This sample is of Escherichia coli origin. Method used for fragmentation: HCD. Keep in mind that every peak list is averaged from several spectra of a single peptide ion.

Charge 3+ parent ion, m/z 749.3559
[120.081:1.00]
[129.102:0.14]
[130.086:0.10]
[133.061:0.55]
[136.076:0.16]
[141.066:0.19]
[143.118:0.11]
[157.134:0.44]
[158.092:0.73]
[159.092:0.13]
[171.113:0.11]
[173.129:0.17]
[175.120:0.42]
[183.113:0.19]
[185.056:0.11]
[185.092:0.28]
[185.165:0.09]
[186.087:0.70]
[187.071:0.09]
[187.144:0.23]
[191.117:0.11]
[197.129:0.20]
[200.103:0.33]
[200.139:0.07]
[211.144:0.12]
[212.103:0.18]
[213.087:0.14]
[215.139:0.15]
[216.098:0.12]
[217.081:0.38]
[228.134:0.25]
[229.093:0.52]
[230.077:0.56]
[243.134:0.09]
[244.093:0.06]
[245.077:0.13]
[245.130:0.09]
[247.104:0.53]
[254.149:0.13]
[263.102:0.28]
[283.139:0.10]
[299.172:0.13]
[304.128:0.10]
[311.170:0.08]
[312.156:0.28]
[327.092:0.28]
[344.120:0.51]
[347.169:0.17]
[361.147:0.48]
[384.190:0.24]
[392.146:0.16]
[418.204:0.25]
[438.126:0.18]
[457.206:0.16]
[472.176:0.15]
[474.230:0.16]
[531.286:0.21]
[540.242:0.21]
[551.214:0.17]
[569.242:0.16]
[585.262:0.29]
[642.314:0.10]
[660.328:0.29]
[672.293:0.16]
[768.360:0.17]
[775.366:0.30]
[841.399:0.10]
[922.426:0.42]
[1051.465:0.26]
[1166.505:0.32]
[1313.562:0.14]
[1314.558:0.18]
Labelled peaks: 133.06 [y1 +N]; 247.10 [y2 +N]; 361.15 [y3 +N]; 474.23 [y4 +I]; 186.09 [b2 +NA]; 472.18 [b5 +NDG]; 585.26 [b6 +I]; 672.29 [b7 +S]; 229.09 [y2-H2O]; 230.08 [y2-NH3]; 344.12 [y3-NH3]; 457.21 [y4-NH3]; 158.09 [a2]
Candidate: NANDGISLAQTTEGALSEINNN
Chance of being right: 0.90
Alternatives: n/a
Modifications: none; Monoisotopic mass: 2245.0458 Da; Explained intensity: 32%; Backbone bonds with an ion: 8 of 21; Order not shown by the fragments: N1-A2, N3-G5, L8-E18